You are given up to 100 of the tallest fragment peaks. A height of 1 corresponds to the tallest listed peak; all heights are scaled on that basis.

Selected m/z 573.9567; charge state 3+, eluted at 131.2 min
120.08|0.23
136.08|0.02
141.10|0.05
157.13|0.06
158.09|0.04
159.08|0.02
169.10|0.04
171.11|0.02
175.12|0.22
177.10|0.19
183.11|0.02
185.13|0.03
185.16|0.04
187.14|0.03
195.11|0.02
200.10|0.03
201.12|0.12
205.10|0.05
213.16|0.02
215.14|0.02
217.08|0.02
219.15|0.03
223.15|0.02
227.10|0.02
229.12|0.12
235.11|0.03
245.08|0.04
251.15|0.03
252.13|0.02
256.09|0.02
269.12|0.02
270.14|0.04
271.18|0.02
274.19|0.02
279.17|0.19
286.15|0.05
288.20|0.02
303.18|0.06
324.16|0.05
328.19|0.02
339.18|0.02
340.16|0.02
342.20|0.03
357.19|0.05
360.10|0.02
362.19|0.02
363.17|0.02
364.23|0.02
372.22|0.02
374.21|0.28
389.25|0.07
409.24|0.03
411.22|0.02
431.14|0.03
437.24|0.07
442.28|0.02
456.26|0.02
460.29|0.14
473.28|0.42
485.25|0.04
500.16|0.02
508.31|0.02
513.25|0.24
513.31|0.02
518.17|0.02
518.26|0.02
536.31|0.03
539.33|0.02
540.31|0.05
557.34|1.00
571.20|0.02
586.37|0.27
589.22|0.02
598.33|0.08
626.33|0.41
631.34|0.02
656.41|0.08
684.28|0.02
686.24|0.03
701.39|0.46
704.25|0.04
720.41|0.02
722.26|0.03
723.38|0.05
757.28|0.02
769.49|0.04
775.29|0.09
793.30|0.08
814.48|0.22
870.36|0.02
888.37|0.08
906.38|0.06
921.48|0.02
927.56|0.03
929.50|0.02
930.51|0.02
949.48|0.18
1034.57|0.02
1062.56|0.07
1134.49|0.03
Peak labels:
m/z 120.08: imm F
m/z 157.13: int. AI-CO
m/z 158.09: y1-NH3
m/z 159.08: int. GT
m/z 171.11: int. VA
m/z 175.12: y1
m/z 177.10: a2
m/z 185.13: int. AI
m/z 185.16: int. IV-CO
m/z 200.10: int. AQ
m/z 201.12: int. ID-CO
m/z 205.10: b2
m/z 213.16: int. IV
m/z 217.08: int. TD
m/z 229.12: int. ID
m/z 245.08: int. DE
m/z 286.15: y2-NH3
m/z 303.18: y2
m/z 328.19: int. DIV
m/z 342.20: int. IID
m/z 357.19: y3-NH3
m/z 360.10: int. DED
m/z 363.17: b4
m/z 374.21: y3
m/z 431.14: int. DEDA
m/z 456.26: y4-NH3
m/z 473.28: y4
m/z 586.37: y5
m/z 589.22: b6-H2O
m/z 701.39: y6
m/z 704.25: b7-H2O
m/z 722.26: b7
m/z 775.29: b8-H2O
m/z 793.30: b8
m/z 814.48: y7
m/z 888.37: b9-H2O
m/z 906.38: b9
m/z 927.56: y8
m/z 1134.49: b11
Peptide matches:
1. GFGTDEDAIIDIVAQR: confident
Molecular formula: C74H118N20O27
Calculated mass: 1718.8475 Da
Mass error: +0.4 ppm
Backbone bonds with an ion: 11 of 15
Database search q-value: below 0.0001
From protein: Annexin (anxa6, A0A8C4HR28)
Organism: Dicentrarchus labrax
Neutral mass: 1718.848 Da
Probable second peptide in the scan: DFLHLPPEIVPATLR/3 at m/z 573.33, with y2 288.20, y3 389.25, y4 460.29, b4 513.25, y5 557.34, b5 626.33, y6 656.41, b6 723.38, y7 769.49, b8 949.48, b9 1062.56

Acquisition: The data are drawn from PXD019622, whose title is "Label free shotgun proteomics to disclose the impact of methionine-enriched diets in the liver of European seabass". This one is from Dicentrarchus labrax. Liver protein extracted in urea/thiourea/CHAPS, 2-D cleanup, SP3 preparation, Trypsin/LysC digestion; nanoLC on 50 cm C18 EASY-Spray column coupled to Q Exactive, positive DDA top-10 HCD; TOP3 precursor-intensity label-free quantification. Protease: trypsin. MS instrument: Q Exactive.